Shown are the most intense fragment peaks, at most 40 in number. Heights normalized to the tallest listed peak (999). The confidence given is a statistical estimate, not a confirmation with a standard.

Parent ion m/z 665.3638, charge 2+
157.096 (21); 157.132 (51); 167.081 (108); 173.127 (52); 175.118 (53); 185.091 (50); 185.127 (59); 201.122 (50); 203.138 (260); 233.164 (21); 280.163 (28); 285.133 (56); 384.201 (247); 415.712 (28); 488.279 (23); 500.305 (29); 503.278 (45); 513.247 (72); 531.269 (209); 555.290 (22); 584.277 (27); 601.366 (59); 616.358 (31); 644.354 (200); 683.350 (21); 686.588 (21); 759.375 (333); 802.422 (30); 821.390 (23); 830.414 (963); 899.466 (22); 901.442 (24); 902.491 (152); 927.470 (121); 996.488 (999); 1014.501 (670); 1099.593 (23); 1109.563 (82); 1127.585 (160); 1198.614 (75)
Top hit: FVHFIDAPSLAL (confidence 98%)
Mods: none; Elemental formula: C65H96N14O16; Calculated monoisotopic mass: 1328.7129 Da; Precursor mass error: +0.1 ppm; Share of listed intensity explained: 90%; Bonds covered: 9 of 11; Organism: Homo sapiens
Ions assigned: int(PS-28) 157.096, int(PS-18) 167.081, int(SL-28) 173.127, int(PS) 185.091, y(2)-18 185.127, int(SL) 201.122, y(2) 203.138, int(HF) 285.133, b(3) 384.201, b(7)^2 415.712, y(5) 500.305, a(4) 503.278, int(HFID) 513.247, b(4) 531.269, b(10)-18^2 555.290, a(5) 616.358, b(5) 644.354, b(6) 759.375, a(7) 802.422, b(7) 830.414, b(8) 927.470, b(9)-18 996.488, b(9) 1014.501, a(10) 1099.593, b(10)-18 1109.563, b(10) 1127.585, b(11) 1198.614

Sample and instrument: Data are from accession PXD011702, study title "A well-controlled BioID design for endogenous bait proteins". The sample material stems from Homo sapiens. Recorded for this sample: strain: HCT116; material: cells; treatment: doxorubicin and biotin; dose: doxorubicin 1 µM; biotin 50 µM; time: 24 h; medium: McCoy's 5A with dialyzed FBS; extract: streptavidin enrichment of biotinylated proteins. Enzyme: trypsin. The experiment used Q Exactive as its mass spectrometer. Processing: isotope clusters collapsed and converted to charge 1; other peaks left as measured.